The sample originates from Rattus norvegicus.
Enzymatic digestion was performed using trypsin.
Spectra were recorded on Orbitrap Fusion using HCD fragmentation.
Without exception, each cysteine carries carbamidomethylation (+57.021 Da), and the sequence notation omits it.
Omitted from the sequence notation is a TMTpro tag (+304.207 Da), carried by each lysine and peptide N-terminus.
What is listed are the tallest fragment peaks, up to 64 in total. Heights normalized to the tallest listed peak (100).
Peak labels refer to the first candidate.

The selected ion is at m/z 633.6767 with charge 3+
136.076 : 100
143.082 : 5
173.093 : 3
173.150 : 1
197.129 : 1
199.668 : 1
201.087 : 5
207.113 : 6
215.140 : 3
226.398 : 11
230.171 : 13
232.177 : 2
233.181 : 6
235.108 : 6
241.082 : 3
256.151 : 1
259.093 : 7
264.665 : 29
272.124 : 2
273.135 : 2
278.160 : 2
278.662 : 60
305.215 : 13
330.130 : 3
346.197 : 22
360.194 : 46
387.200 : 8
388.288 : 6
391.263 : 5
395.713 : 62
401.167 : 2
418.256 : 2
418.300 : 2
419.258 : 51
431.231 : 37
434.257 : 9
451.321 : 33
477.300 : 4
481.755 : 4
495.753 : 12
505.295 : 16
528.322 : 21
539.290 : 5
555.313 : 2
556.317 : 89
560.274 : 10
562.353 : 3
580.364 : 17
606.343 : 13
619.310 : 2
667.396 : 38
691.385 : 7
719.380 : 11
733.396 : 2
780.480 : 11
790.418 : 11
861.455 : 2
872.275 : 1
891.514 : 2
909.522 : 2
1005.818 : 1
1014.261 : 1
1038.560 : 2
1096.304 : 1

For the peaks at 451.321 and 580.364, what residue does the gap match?
Taking the difference yields 129.043, in agreement with glutamate (E), residue mass 129.043.

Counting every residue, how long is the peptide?
11 residues in total.

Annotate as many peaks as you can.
[(451.32, "y1"), (580.36, "y2"), (667.40, "y3"), (780.48, "y4"), (909.52, "y5"), (1038.56, "y6"), (419.26, "b1"), (556.32, "b2"), (278.66, "b2²⁺"), (719.38, "b3"), (360.19, "b3²⁺"), (790.42, "b4"), (395.71, "b4²⁺"), (861.46, "b5"), (431.23, "b5²⁺"), (495.75, "b6²⁺"), (560.27, "b7²⁺"), (562.35, "y2-H2O"), (891.51, "y5-H2O"), (539.29, "b2-NH3"), (387.20, "b4-NH3²⁺"), (391.26, "a1"), (528.32, "a2"), (691.39, "a3"), (143.08, "int(AA)"), (173.09, "int(AE-CO)"), (201.09, "int(AE)"), (207.11, "int(YA-CO)"), (235.11, "int(YA)"), (241.08, "int(EE-H2O)"), (259.09, "int(EE)"), (272.12, "int(AAE)"), (330.13, "int(AEE)"), (401.17, "int(AAEE)"), (136.08, "immonium Y"), (305.22, "tag ion")]

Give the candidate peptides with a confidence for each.
1) NHYAAEEISEK, secure